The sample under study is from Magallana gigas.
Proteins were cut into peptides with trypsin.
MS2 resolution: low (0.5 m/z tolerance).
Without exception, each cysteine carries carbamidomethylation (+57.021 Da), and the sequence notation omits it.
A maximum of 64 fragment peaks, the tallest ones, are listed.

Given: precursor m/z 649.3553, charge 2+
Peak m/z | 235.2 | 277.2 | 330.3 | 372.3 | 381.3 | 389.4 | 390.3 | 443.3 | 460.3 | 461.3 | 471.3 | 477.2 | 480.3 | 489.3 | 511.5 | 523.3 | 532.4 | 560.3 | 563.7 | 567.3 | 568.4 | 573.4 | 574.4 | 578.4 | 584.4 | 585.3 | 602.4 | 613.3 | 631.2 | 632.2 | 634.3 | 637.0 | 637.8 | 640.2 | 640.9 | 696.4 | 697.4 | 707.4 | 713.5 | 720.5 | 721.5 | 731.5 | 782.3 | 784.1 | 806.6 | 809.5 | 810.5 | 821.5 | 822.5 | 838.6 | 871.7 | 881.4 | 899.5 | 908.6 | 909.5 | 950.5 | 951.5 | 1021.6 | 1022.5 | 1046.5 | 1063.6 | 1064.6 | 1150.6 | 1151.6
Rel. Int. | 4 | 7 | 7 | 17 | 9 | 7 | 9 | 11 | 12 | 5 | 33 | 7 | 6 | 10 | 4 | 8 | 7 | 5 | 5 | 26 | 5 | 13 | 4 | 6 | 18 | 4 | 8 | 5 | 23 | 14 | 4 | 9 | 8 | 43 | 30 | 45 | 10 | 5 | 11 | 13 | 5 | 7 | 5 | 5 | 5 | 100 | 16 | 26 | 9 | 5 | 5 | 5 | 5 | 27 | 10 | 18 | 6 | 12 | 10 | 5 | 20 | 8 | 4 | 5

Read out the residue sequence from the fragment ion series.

With a charge of 2+, the precursor at m/z 649.3553 amounts to 1296.696 Da as a neutral molecule.

y series, read from the C-terminus, beginning at water plus a proton (19.018):
y? 389.4: +370.4 = an open gap
y? 460.3: +70.9 = A
y? 573.4: +113.1 = L/I
y? 720.5: +147.1 = F
y? 821.5: +101.0 = T
y? 950.5: +129.0 = E
y? 1063.6: +113.1 = L/I
y? 1150.6: +87.0 = S
Last y ion to MH+: 147.1 = F

b series, read from the N-terminus, starting from a proton (1.007):
b2 235.2: +234.2 = a gap (could be A + Y, or F + S, or H + P, or M(+15.99) + S, in either order)
b4 477.2: +242.0 = a gap (could be E + L/I, or K/Q + N, in either order)
b5 578.4: +101.2 = T
b7 838.6: +260.2 = a gap (could be E + M, or F + L/I, or L/I + M(+15.99), or P + Y, in either order)
b8 909.5: +70.9 = A
b10 1151.6: +242.1 = a gap (could be E + L/I, or K/Q + N, in either order)
Remainder from the last b ion to MH+ minus water: 128.1 = K/Q

These singly charged ions give only part of the sequence: FSLETFLA[242.1 Da](K/Q). Each L may be isoleucine.

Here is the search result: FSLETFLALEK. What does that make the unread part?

The gap of 242.1 is LE, calculated 242.127.
The peptide's calculated mass is 1296.697 Da.

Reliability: 0.99
Annotated peaks: 235.2 b2+, 330.3 b3-H2O+, 372.3 y3-NH3+, 389.4 y3+, 443.3 y4-NH3+, 460.3 y4+, 461.3 y4+ 13C, 477.2 b4+, 532.4 y9++, 560.3 b5-H2O+, 573.4 y5+, 574.4 y5+ 13C, 578.4 b5+, 640.2 precursor-H2O++, 707.4 b6-H2O+, 720.5 y6+, 721.5 y6+ 13C, 821.5 y7+, 822.5 y7+ 13C, 838.6 b7+, 909.5 b8+, 950.5 y8+, 951.5 y8+ 13C, 1046.5 y9-NH3+, 1063.6 y9+, 1064.6 y9+ 13C, 1150.6 y10+, 1151.6 b10+